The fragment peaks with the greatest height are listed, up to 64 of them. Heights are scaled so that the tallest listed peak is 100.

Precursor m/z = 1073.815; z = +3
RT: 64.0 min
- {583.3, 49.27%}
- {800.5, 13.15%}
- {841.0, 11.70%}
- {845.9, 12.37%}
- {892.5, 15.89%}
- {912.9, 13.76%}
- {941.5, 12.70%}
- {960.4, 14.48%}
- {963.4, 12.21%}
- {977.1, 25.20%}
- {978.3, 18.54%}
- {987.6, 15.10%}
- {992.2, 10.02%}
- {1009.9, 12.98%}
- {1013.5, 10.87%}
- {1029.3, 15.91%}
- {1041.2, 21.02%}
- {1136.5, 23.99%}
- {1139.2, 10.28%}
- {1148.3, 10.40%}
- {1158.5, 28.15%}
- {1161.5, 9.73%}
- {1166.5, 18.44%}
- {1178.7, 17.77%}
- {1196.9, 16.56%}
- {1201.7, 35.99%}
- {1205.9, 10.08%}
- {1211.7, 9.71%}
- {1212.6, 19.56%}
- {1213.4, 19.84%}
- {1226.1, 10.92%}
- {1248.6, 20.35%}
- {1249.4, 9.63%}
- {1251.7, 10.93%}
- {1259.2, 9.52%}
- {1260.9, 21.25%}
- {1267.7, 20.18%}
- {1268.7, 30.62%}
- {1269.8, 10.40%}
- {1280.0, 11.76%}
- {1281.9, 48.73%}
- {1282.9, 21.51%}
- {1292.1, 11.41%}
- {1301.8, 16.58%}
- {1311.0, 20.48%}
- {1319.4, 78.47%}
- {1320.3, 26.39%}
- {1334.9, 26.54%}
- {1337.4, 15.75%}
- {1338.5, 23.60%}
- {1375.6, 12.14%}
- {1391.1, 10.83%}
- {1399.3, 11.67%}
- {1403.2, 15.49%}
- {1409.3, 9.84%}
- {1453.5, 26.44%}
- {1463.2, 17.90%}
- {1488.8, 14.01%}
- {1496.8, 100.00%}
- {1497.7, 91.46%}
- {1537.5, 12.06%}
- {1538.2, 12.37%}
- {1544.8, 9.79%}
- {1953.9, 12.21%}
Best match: VQSTELC(cam)AGHLAGGTD(-h2o)SC(cam)QGDSGGPLVC(cam)FEK (0.30) or VQSTELC(cam)AGHLAGGT(-h2o)DSC(cam)QGDSGGPLVC(cam)FEK (0.20) or VQSTELC(cam)AGHLAGGTDSC(cam)QGD(-h2o)SGGPLVC(cam)FEK (0.15) or VQSTELC(cam)AGHLAGGTDS(-h2o)C(cam)QGDSGGPLVC(cam)FEK (0.15)
Same sequence; the site is what is uncertain.
Peaks accounted for, taking the likeliest candidate:
- {583.3, 49.27%} (y4)
- {800.5, 13.15%} (n/a)
- {841.0, 11.70%} (n/a)
- {845.9, 12.37%} (n/a)
- {892.5, 15.89%} (y7)
- {912.9, 13.76%} (n/a)
- {941.5, 12.70%} (n/a)
- {960.4, 14.48%} (n/a)
- {963.4, 12.21%} (n/a)
- {977.1, 25.20%} (y19++)
- {978.3, 18.54%} (n/a)
- {987.6, 15.10%} (n/a)
- {992.2, 10.02%} (n/a)
- {1009.9, 12.98%} (n/a)
- {1013.5, 10.87%} (n/a)
- {1029.3, 15.91%} (n/a)
- {1041.2, 21.02%} (n/a)
- {1136.5, 23.99%} (n/a)
- {1139.2, 10.28%} (n/a)
- {1148.3, 10.40%} (n/a)
- {1158.5, 28.15%} (n/a)
- {1161.5, 9.73%} (n/a)
- {1166.5, 18.44%} (y23++)
- {1178.7, 17.77%} (n/a)
- {1196.9, 16.56%} (n/a)
- {1201.7, 35.99%} (y24++)
- {1205.9, 10.08%} (n/a)
- {1211.7, 9.71%} (n/a)
- {1212.6, 19.56%} (n/a)
- {1213.4, 19.84%} (b25++)
- {1226.1, 10.92%} (n/a)
- {1248.6, 20.35%} (y12-NH3)
- {1249.4, 9.63%} (n/a)
- {1251.7, 10.93%} (n/a)
- {1259.2, 9.52%} (n/a)
- {1260.9, 21.25%} (n/a)
- {1267.7, 20.18%} (b12)
- {1268.7, 30.62%} (n/a)
- {1269.8, 10.40%} (n/a)
- {1280.0, 11.76%} (n/a)
- {1281.9, 48.73%} (y25++)
- {1282.9, 21.51%} (n/a)
- {1292.1, 11.41%} (n/a)
- {1301.8, 16.58%} (n/a)
- {1311.0, 20.48%} (n/a)
- {1319.4, 78.47%} (b27++)
- {1320.3, 26.39%} (n/a)
- {1334.9, 26.54%} (n/a)
- {1337.4, 15.75%} (n/a)
- {1338.5, 23.60%} (y26++)
- {1375.6, 12.14%} (y13-H2O)
- {1391.1, 10.83%} (n/a)
- {1399.3, 11.67%} (b28++)
- {1403.2, 15.49%} (n/a)
- {1409.3, 9.84%} (n/a)
- {1453.5, 26.44%} (y28++)
- {1463.2, 17.90%} (n/a)
- {1488.8, 14.01%} (n/a)
- {1496.8, 100.00%} (y29++)
- {1497.7, 91.46%} (n/a)
- {1537.5, 12.06%} (b30++)
- {1538.2, 12.37%} (n/a)
- {1544.8, 9.79%} (n/a)
- {1953.9, 12.21%} (n/a)

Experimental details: The analysed material came from Homo sapiens. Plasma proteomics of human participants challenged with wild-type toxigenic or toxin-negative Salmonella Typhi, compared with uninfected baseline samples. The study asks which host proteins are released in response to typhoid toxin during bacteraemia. Experimental condition: material: blood plasma, immunodepleted of 14 abundant proteins. Cleaved with trypsin. Acquired on LTQ Orbitrap Elite with CID. Expect fragment mass errors of up to 0.5 m/z.